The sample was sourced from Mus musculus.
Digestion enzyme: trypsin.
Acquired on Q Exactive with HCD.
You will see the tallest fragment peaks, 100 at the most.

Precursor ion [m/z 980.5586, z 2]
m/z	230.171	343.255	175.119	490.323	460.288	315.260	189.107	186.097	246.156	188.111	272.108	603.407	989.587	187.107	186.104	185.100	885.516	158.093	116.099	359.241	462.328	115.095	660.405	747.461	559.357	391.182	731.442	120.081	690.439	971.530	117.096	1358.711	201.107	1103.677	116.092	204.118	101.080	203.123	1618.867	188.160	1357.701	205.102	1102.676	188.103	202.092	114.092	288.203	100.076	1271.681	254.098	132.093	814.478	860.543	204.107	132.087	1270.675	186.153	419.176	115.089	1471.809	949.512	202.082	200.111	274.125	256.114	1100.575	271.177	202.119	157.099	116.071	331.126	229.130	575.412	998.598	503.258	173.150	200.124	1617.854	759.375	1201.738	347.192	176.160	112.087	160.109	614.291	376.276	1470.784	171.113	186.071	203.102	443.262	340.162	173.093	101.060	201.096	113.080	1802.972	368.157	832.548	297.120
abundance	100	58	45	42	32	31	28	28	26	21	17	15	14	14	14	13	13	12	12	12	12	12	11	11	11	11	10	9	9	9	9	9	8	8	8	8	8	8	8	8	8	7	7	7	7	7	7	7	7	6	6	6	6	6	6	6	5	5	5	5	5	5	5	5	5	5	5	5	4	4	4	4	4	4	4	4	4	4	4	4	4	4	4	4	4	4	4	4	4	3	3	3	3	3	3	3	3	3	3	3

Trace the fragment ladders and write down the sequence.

Precursor at m/z 980.5586 and 2+, hence neutral mass 1959.103 Da.

y-ion series, C-terminus onward, starting at 19.018 (water plus a proton):
y1 175.119: +156.101 = R
y2 246.156: +71.037 = A
y ion 503.258: +257.102 = a gap that fits A + W, or C(+57.02) + P, or E + Q (order open)
y ion 759.375: +256.117 = maybe Q + Q
y ion 971.530: +212.155 = a gap that fits L/I + V (order open)
y ion 1100.575: +129.045 = E
y ion 1270.675: +170.100 = a gap that fits A + V, or G + L/I (order open)
y ion 1357.701: +87.026 = S
y ion 1470.784: +113.083 = L/I
y ion 1617.854: +147.070 = F
Subtract the last y ion from the whole peptide (MH+): 342.26 = L/I with the terminal +229.16

b fragments, read from the N-terminus, starting with one proton (1.007):
b1 343.255: +342.248 = L/I with the terminal +229.16
b2 490.323: +147.068 = F
b3 603.407: +113.084 = L/I
b4 690.439: +87.032 = S
b5 747.461: +57.022 = G
b6 860.543: +113.082 = L/I
b7 989.587: +129.044 = E
b8 1102.676: +113.089 = L/I
b9 1201.738: +99.062 = V

From these steps alone: [+229.1629]-LFLSGLELV[gap 256.117][gap 257.102]AR. Each L may be isoleucine.

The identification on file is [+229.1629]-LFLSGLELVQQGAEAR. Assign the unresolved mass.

QQ accounts for the 256.117 gap (calc. 256.117).
GAE accounts for the 257.102 gap (calc. 257.101).
Calculated mass 1959.099 Da; observed 1959.103 Da.

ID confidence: very high
Fragment matches: 230.171: whole tag, 343.255: b1+, 175.119: y1+, 490.323: b2+, 315.260: a1+, 246.156: y2+, 603.407: b3+, 989.587: b7+, 158.093: y1-NH3+, 462.328: a2+, 747.461: b5+, 120.081: imm(F), 690.439: b4+, 971.530: y9+, 1358.711: y13+ iso1, 1103.677: b8+ iso1, 1618.867: y15+ iso1, 1357.701: y13+, 1102.676: b8+, 1271.681: y12+ iso1, 860.543: b6+, 1270.675: y12+, 1100.575: y10+, 229.130: y2-NH3+, 575.412: a3+, 503.258: y5+, 1617.854: y15+, 759.375: y7+, 1201.738: b9+, 112.087: imm(R-NH3), 614.291: y6-NH3+, 1470.784: y14+, 832.548: a6+